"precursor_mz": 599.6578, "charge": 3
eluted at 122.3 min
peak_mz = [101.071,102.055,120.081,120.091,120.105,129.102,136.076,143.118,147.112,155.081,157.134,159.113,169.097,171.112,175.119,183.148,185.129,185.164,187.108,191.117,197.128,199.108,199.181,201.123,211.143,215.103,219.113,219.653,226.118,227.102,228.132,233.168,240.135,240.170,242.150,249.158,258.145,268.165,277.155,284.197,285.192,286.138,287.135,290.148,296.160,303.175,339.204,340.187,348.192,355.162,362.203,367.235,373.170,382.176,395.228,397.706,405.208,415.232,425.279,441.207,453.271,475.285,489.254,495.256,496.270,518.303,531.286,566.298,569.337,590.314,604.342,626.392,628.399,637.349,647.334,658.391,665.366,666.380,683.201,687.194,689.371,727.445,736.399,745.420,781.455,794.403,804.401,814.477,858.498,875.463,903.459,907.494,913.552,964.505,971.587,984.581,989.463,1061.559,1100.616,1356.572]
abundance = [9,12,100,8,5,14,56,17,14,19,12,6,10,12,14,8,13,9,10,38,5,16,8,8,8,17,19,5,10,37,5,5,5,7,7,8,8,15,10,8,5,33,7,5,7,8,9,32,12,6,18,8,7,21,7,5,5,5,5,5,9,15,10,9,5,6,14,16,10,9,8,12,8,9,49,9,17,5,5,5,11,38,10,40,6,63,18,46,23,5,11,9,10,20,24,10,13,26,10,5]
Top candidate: AFYLAVAPGIFGDISQK, probability 99%
PTMs: none
Share of listed intensity explained: 46%
Bond coverage: 14 of 16
Neutral mass: 1795.952 Da
Order taken from the database: A1-F2, S15-Q16
Interpreted peaks:
mz,ion
147.112,y1
362.203,y3
475.285,y4
590.314,y5
647.334,y6
794.403,y7
397.706,y7++
907.494,y8
964.505,y9
1061.559,y10
531.286,y10++
219.113,b2
382.176,b3
495.256,b4
566.298,b5
665.366,b6
736.399,b7
129.102,y1-H2O
258.145,y2-NH3
191.117,a2
226.118,int. APG
242.150,int. AVA
268.165,int. VAP
284.197,int. LAV
286.138,int. GDI
339.204,int. AVAP
348.192,int. YLA
373.170,int. GDIS
415.232,int. PGIF
101.071,Q immonium
120.081,F immonium
136.076,Y immonium

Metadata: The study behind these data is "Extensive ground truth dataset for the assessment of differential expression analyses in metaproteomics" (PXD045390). Digestion was done with trypsin. Instrument: Orbitrap Exploris 480 (fragmentation by HCD).